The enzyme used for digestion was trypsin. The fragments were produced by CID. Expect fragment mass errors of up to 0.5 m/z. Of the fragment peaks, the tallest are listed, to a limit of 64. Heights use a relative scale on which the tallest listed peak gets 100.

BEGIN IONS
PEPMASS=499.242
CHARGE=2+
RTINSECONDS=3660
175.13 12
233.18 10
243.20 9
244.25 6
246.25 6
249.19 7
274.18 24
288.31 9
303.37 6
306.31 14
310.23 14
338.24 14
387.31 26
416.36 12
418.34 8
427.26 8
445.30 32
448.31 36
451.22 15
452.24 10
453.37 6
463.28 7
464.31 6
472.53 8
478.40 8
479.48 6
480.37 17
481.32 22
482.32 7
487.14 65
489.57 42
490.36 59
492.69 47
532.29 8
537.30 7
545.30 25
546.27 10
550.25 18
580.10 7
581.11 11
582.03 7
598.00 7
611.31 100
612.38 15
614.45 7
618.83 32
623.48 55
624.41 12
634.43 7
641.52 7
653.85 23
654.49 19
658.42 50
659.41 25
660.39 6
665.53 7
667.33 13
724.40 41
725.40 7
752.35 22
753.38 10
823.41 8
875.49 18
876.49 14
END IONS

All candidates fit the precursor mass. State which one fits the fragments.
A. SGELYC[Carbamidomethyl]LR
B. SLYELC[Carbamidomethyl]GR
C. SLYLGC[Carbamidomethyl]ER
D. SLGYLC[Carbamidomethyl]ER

A, which is SGELYC[Carbamidomethyl]LR. A count of matched b and y ions gives 11 for A, 3 for B, 4 for C and 3 for D.

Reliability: near certain, 99%
Marked peaks: 175.13 y1, 288.31 y2, 448.31 y3, 611.31 y4, 306.31 y4^2, 724.40 y5, 427.26 y6^2, 274.18 b3, 387.31 b4, 550.25 b5, 823.41 b7, 532.29 b5-H2O, 246.25 a3, 490.36 prec-H2O^2, 612.38 y4 isotope, 725.40 y5 isotope